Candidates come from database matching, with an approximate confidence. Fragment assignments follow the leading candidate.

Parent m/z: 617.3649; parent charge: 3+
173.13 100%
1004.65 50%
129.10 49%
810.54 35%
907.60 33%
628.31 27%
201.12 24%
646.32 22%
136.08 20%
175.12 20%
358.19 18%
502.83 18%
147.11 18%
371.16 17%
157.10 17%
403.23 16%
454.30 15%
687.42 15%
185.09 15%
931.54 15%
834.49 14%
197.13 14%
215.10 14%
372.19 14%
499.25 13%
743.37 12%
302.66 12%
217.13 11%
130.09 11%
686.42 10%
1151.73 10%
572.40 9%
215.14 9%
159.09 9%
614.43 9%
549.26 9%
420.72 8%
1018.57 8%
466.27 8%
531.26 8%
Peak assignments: 173.13 is a2, 1004.65 is y9, 129.10 is y1-H2O, 810.54 is y7, 907.60 is y8, 201.12 is b2, 646.32 is int(PSGEKF), 502.83 is y9(2+), 147.11 is y1, 371.16 is int(PSGE), 157.10 is int(PS-CO), 454.30 is y8(2+), 185.09 is int(PS), 197.13 is int(VP), 499.25 is int(PSGEK), 130.09 is y1-NH3, 1151.73 is y10, 614.43 is y5
ID: TVPSGEKFPPPVLQLLK (90%)
PTMs: none
Chemical formula: C88H144N20O23
Calculated monoisotopic mass: 1849.0713 Da
Precursor error: +0.8 ppm
Explained intensity: 62%
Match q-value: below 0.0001
Source protein: Calcium-transporting ATPase (EmuJ_001191500, A0A068XUQ1)
Position in protein: 475-491
Species: Echinococcus multilocularis
Neutral mass: 1849.073 Da
Order not fixed by the main ion series: T1-V2, P3-K7, P11-V12, L13-L16

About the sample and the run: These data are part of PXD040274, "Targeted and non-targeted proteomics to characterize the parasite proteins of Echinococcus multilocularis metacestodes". The sample material stems from Echinococcus multilocularis. Recorded for this sample: material: metacestode vesicle tissue; method: nanoLC C18, Q Exactive, data-dependent label-free. Protease: trypsin. Peptides were fragmented with HCD.